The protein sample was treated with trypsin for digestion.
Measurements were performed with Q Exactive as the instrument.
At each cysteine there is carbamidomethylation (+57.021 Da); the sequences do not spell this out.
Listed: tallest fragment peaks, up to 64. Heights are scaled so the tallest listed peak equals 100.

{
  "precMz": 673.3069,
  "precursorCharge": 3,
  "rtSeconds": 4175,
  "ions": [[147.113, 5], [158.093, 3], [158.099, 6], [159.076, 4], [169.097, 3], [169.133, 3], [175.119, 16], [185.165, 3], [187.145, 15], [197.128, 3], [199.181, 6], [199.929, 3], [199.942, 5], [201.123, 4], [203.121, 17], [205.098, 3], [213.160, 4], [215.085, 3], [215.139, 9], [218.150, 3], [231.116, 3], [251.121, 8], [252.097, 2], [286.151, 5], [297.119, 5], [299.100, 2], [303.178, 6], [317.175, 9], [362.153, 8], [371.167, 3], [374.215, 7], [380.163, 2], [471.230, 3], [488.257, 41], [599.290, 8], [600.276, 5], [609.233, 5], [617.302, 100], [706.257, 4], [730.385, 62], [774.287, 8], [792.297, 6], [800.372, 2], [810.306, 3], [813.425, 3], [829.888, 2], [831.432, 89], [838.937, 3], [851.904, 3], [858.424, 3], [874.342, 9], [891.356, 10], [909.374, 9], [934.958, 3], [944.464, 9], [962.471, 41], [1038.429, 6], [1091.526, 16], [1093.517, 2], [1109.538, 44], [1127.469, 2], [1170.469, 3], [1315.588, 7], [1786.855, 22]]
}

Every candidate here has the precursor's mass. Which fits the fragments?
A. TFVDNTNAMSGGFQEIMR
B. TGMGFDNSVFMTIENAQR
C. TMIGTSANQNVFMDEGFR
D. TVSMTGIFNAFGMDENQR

Choice B (TGMGFDNSVFMTIENAQR).

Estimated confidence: 0.99
Fragment annotation: 617.302 [y5], 831.432 [y7], 730.385 [y6], 1109.538 [y9], 962.471 [y8], 488.257 [y4], 175.119 [y1], 1091.526 [y9-H2O], 187.145 [int TI-CO], 909.374 [b9], 215.139 [int TI], 944.464 [y8-H2O], 599.290 [y5-H2O], 362.153 [int FMT-H2O], 374.215 [y3], 1038.429 [b10-H2O], 792.297 [b8-H2O], 303.178 [y2], 286.151 [y2-NH3], 600.276 [y5-NH3], 609.233 [b6], 706.257 [b7-NH3], 159.076 [b2], 197.128 [int TI-H2O], 471.230 [y4-NH3], 158.093 [y1-NH3], 810.306 [b8], 813.425 [y7-H2O], 1170.469 [b11-NH3], 205.098 [int GF], 380.163 [int FMT]